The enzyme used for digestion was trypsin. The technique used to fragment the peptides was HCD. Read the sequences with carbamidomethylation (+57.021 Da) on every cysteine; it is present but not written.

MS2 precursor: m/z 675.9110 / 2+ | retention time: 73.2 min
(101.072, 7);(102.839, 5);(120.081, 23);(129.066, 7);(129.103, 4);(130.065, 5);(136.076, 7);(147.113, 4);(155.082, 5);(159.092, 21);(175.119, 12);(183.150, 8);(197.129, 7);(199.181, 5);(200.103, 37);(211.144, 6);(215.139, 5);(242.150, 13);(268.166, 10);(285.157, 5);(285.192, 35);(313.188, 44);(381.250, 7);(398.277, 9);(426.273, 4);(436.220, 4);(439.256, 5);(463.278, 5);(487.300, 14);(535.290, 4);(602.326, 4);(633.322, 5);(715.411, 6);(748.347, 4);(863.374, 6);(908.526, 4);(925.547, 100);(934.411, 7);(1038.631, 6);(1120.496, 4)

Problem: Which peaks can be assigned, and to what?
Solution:
a2	101.072
b2	129.066
y1	175.119
IP-CO internal	183.150
b3	200.103
IP internal	211.144
GAL internal	242.150
a4	285.192
b4	313.188
a5	398.277
b5	426.273
PLLD internal	439.256
y8 2+	463.278
y4	487.300
y5	602.326
y6	715.411
y8-NH3	908.526
y8	925.547
y9	1038.631

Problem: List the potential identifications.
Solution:
  AGALIPLLDLAQR (secure)